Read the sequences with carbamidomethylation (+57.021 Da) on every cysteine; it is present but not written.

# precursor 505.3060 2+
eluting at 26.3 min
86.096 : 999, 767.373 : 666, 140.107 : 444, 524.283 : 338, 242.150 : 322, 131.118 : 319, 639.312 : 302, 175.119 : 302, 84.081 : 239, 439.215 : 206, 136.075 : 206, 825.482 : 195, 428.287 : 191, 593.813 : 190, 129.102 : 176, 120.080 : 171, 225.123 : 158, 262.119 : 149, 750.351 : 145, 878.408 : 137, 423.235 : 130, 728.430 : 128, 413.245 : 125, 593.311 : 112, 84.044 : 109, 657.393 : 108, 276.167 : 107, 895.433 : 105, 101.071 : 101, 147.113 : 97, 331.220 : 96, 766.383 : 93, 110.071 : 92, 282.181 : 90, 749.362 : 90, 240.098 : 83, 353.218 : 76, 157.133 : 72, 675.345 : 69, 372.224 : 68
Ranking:
- K(prop)PAGATPK(prop)K, 40%
Annotation:
86.096 : 999 [none], 767.373 : 666 [none], 140.107 : 444 [none], 524.283 : 338 [none], 242.150 : 322 [none], 131.118 : 319 [none], 639.312 : 302 [none], 175.119 : 302 [none], 84.081 : 239 [K-NH3 immonium], 439.215 : 206 [none], 136.075 : 206 [none], 825.482 : 195 [y8], 428.287 : 191 [y3], 593.813 : 190 [none], 129.102 : 176 [y1-H2O], 120.080 : 171 [none], 225.123 : 158 [none], 262.119 : 149 [none], 750.351 : 145 [none], 878.408 : 137 [none], 423.235 : 130 [none], 728.430 : 128 [y7], 413.245 : 125 [y8++], 593.311 : 112 [none], 84.044 : 109 [none], 657.393 : 108 [y6], 276.167 : 107 [none], 895.433 : 105 [none], 101.071 : 101 [none], 147.113 : 97 [y1], 331.220 : 96 [none], 766.383 : 93 [none], 110.071 : 92 [none], 282.181 : 90 [b2], 749.362 : 90 [none], 240.098 : 83 [none], 353.218 : 76 [b3], 157.133 : 72 [a1], 675.345 : 69 [none], 372.224 : 68 [none]

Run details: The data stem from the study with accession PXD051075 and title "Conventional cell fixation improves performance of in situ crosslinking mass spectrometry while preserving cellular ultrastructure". Species in the dataset: Escherichia coli and Homo sapiens. Sample details: strain: A549; material: cells; treatment: 4% formaldehyde fixation; dose: 1 mM labeling reagent; time: 30 min labeling; medium: Ham's F-12K with 10% FBS. Proteins were subjected to digestion with trypsin. The measurements used Orbitrap Eclipse as the mass spectrometer and HCD for fragmentation.